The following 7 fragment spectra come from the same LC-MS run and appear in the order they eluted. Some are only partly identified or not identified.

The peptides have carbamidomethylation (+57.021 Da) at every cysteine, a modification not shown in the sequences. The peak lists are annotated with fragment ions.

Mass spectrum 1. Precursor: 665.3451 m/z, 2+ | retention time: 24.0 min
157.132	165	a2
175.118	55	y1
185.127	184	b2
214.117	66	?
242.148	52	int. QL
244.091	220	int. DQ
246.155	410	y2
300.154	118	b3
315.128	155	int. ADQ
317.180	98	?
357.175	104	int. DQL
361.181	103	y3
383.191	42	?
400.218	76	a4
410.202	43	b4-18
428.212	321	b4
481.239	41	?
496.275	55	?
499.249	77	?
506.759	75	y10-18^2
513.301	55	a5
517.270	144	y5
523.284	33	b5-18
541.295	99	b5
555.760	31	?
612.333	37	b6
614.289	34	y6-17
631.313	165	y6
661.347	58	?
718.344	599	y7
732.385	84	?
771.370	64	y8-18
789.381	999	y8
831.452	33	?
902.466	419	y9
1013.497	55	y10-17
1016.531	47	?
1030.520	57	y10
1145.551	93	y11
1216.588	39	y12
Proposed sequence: IADQLASNGVDAR
Posterior probability: 90%
Other candidates: none
Precursor neutral mass: 1328.676 Da

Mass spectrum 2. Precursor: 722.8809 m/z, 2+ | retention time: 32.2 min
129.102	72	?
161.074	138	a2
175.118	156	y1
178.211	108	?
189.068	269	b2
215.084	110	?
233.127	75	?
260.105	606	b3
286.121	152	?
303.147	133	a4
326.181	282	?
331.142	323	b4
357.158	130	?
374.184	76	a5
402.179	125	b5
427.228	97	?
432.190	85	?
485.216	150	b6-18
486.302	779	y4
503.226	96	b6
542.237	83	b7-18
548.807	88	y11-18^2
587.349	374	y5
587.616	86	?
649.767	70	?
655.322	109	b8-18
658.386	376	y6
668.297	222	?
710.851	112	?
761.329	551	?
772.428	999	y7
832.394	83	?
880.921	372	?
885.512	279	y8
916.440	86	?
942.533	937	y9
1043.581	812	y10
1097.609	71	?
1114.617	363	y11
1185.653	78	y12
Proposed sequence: GMAAATGINATPTIR
Posterior probability: 99%
Other candidates: none
Precursor neutral mass: 1443.747 Da

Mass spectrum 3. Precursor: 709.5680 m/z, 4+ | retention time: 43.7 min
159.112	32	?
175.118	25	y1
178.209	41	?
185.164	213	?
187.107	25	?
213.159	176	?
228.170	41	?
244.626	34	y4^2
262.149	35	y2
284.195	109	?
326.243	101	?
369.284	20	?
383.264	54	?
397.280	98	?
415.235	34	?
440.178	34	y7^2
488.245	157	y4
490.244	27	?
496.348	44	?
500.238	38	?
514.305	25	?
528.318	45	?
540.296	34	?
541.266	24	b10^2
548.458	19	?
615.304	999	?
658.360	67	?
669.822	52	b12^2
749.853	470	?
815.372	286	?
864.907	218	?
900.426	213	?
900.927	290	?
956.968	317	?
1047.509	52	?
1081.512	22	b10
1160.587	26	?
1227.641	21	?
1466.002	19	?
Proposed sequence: GIKDTSDQHVWAFLGDGEM[Oxidation]DEPESR
Posterior probability: 90%
Other candidates: none
Precursor neutral mass: 2834.243 Da

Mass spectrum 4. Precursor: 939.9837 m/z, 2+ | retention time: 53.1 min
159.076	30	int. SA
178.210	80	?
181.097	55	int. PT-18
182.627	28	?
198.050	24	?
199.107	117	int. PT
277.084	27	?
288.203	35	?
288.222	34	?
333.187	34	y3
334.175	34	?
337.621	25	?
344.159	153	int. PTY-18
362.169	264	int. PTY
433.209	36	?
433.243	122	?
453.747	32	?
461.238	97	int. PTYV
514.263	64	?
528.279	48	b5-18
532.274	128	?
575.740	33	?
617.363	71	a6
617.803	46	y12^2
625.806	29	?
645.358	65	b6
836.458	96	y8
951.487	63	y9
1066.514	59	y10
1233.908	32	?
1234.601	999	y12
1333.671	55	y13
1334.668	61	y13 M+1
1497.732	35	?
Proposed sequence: ALPTYVPADDYLAGVSAR
Posterior probability: 90%
Other candidates: none
Precursor neutral mass: 1877.953 Da

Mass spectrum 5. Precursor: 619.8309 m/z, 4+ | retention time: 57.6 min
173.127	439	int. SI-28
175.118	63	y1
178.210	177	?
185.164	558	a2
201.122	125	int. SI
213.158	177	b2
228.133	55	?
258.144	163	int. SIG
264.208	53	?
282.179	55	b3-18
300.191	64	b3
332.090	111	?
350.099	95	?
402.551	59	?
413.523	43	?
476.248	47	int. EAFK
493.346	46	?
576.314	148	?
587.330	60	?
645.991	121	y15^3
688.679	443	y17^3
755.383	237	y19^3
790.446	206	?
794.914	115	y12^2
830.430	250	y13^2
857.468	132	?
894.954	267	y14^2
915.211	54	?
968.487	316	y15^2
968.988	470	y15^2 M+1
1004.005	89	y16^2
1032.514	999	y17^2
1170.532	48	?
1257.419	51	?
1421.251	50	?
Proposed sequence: IVSIGAFEAFKAERYPVFFER
Posterior probability: 90%
Other candidates: none
Precursor neutral mass: 2475.294 Da

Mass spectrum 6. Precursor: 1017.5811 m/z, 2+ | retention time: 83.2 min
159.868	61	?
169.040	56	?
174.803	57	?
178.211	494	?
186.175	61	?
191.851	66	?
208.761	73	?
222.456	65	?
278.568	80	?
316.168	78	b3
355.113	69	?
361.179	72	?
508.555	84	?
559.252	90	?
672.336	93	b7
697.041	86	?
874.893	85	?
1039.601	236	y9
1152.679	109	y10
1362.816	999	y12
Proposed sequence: MALEAGVPIIPLIVWGAQR
Posterior probability: 60%
Other candidates: none
Precursor neutral mass: 2033.148 Da

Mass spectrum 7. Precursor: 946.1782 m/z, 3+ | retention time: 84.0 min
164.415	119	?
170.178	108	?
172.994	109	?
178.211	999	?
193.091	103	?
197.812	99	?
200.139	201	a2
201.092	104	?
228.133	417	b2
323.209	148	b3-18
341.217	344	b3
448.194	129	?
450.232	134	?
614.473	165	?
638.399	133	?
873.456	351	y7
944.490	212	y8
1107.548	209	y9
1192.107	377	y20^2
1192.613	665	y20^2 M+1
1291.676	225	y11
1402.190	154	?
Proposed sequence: QVLLPLWNAYSFLALYAPEKGTWR
Posterior probability: 90%
Other candidates: none
Precursor neutral mass: 2835.513 Da

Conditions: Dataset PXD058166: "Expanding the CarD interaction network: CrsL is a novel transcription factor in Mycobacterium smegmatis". Taxonomy: Mycolicibacterium smegmatis. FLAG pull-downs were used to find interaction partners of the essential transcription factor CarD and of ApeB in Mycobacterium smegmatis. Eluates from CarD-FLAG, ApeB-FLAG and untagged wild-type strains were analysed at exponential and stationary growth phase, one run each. The sample: material: cells; genotype: ApeB-FLAG; treatment: anhydrotetracycline induction; dose: 10 ng/mL anhydrotetracycline; time: stationary phase (24 h); medium: Middlebrook 7H9 with 0.2% glycerol and 0.05% Tween 80; extract: anti-FLAG immunoprecipitation eluate. The protease here was trypsin. For these measurements the instrument was Orbitrap Fusion Lumos and fragmentation was done by HCD.